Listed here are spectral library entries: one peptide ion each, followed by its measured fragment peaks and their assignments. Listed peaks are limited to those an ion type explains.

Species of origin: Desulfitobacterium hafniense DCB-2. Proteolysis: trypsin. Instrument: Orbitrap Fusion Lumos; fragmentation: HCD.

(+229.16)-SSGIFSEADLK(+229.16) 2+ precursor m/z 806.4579
(120.0811 7%) [imm F]
(230.1711 100%) [whole tag]
(289.2085 7%) [a1]
(317.2038 17%) [b1]
(376.2778 23%) [y1]
(404.2353 8%) [b2]
(461.2578 26%) [b3]
(489.3621 58%) [y2]
(546.3475 35%) [a4]
(574.3420 26%) [b4]
(604.3869 13%) [y3]
(693.4152 8%) [a5]
(721.4128 22%) [b5]
(780.4467 6%) [a6]
(804.4674 7%) [y5]
(808.4423 12%) [b6]
(891.5020 20%) [y6]
(937.4865 21%) [b7]
(1008.5169 9%) [b8]
(1038.5731 22%) [y7]
(1123.5520 71%) [b9]
(1236.6370 12%) [b10]
Match confidence: very strong

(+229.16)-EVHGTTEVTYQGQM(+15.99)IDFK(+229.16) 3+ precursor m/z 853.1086
(110.0717 21%) [imm H]
(136.0762 29%) [imm Y]
(186.0880 14%) [int QG]
(230.1709 61%) [whole tag]
(231.0988 9%) [int TE]
(298.1750 29%) [b3 2+]
(314.1479 9%) [int QGQ]
(326.6862 31%) [b4 2+]
(359.2143 40%) [b1]
(368.2046 35%) [b5-H2O 2+]
(376.2773 56%) [y1]
(377.2099 46%) [b5 2+]
(418.7289 61%) [b6-H2O 2+]
(427.7336 8%) [b6 2+]
(430.2878 18%) [a2]
(458.2836 66%) [b2]
(483.2511 46%) [b7-H2O 2+]
(492.2554 51%) [b7 2+]
(523.3467 100%) [y2]
(541.7901 14%) [b8 2+]
(567.3476 18%) [a3]
(583.3085 32%) [b9-H2O 2+]
(595.3423 44%) [b3]
(638.3737 68%) [y3]
(652.3644 25%) [b4]
(725.4172 17%) [a5]
(735.4020 12%) [b5-H2O]
(751.4585 28%) [y4]
(753.4142 20%) [b5]
(834.4955 26%) [y5-CH4SO]
(836.4496 15%) [b6-H2O]
(955.5079 19%) [a7]
(965.4916 9%) [b7-H2O]
(983.5029 42%) [b7]
(1019.5760 37%) [y7-CH4SO]
(1054.5743 15%) [a8]
(1082.5759 15%) [b8]
(1165.6057 19%) [b9-H2O]
Match confidence: very strong

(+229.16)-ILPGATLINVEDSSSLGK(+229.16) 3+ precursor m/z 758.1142
(186.1246 15%) [int NV-CO]
(199.1814 3%) [int LI-CO]
(201.1243 3%) [int SL]
(203.0672 3%) [int DS]
(214.1197 10%) [int NV]
(226.1198 2%) [int PGA]
(227.0674 3%) [int ED-H2O]
(227.1765 2%) [int LI]
(228.1354 10%) [int IN]
(229.1194 4%) [int VE]
(230.1713 31%) [whole tag]
(245.0780 2%) [int ED]
(315.2611 8%) [a1]
(327.1681 3%) [int PGAT]
(343.1631 4%) [int NVE]
(343.2563 26%) [b1]
(344.1471 3%) [int VED]
(376.2780 20%) [y1]
(428.3460 4%) [a2]
(433.2999 100%) [y2]
(440.2528 5%) [int PGATL]
(456.3412 72%) [b2]
(546.3846 34%) [y3]
(553.3381 3%) [int PGATLI]
(610.4160 20%) [b4]
(633.4169 34%) [y4]
(653.4586 9%) [a5]
(681.4537 40%) [b5]
(720.4494 23%) [y5]
(754.5067 7%) [a6]
(764.4908 62%) [b6-H2O]
(782.5015 100%) [b6]
(789.4714 3%) [y6-H2O]
(807.4819 25%) [y6]
(867.5914 7%) [a7]
(877.5757 11%) [b7-H2O]
(895.5859 77%) [b7]
(904.4984 4%) [y7-H2O]
(922.5090 24%) [y7]
(1008.6706 22%) [b8]
(1033.5416 7%) [y8-H2O]
(1051.5522 27%) [y8]
(1122.7137 17%) [b9]
(1150.6208 6%) [y9]
(1221.7822 3%) [b10]
(1247.6432 3%) [y10-NH3]
(1264.6642 8%) [y10]
Match confidence: very strong

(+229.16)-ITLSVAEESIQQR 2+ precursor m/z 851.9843
(158.0929 7%) [y1-NH3]
(175.1195 20%) [y1]
(187.1448 5%) [int TL-CO]
(201.0876 9%) [int AE]
(215.1395 5%) [int TL]
(230.1709 100%) [whole tag]
(242.1505 4%) [int IQ]
(257.1249 4%) [int QQ]
(286.1519 8%) [y2-NH3]
(303.1787 7%) [y2]
(315.2606 35%) [a1]
(330.1307 4%) [int AEE]
(343.2557 34%) [b1]
(414.2115 6%) [y3-NH3]
(416.3082 5%) [a2]
(431.2375 7%) [y3]
(444.3040 31%) [b2]
(529.3947 5%) [a3]
(544.3214 4%) [y4]
(557.3889 13%) [b3]
(616.4247 4%) [a4]
(626.4098 10%) [b4-H2O]
(631.3549 22%) [y5]
(644.4210 32%) [b4]
(715.4944 6%) [a5]
(725.4788 11%) [b5-H2O]
(743.4894 23%) [b5]
(760.3972 14%) [y6]
(814.5275 21%) [b6]
(889.4415 6%) [y7]
(943.5694 18%) [b7]
(960.4767 17%) [y8]
(1059.5464 12%) [y9]
(1072.6121 15%) [b8]
(1141.6353 12%) [b9-H2O]
(1146.5786 30%) [y10]
(1159.6440 16%) [b9]
(1259.6619 22%) [y11]
(1342.7004 5%) [y12-H2O]
(1360.7098 50%) [y12]
Match confidence: very strong